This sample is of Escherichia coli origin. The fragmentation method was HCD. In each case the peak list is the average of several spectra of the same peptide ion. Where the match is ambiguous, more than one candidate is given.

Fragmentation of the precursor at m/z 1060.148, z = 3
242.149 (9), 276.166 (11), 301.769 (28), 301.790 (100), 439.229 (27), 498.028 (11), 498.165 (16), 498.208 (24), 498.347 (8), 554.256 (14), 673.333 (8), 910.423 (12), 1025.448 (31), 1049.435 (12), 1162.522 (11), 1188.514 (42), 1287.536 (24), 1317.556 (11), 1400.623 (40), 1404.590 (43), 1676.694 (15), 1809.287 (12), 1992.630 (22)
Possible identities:
#1 INMSNLC[+57.0215]SEILQVNSASEYDENLDYTR (confidence 90%)
Modified residues: carbamidomethylation on C7; Molecular formula: C132H208N36O51S2; Calculated monoisotopic mass: 3177.4231 Da; Explained intensity: 47%; Cleavages seen: 12 of 26; Source protein: Ribonucleoside-diphosphate reductase 2 subunit alpha (nrdE, P39452); Location: 382-408; Protein's organism: Escherichia coli; Residues the ladder does not order: I1-L6, C7-E9, L11-V13, N14-A16, E21-L23, T26-R27
Peak annotations: 1404.590 is y11+; 1188.514 is y9+; 1025.448 is y8+; 439.229 is y3+; 1676.694 is y14+; 554.256 is y4+; 910.423 is y7+; 1049.435 is b9+; 276.166 is y2+; 1162.522 is b10+; 1317.556 is y10+; 242.149 is int LQ; 673.333 is b6+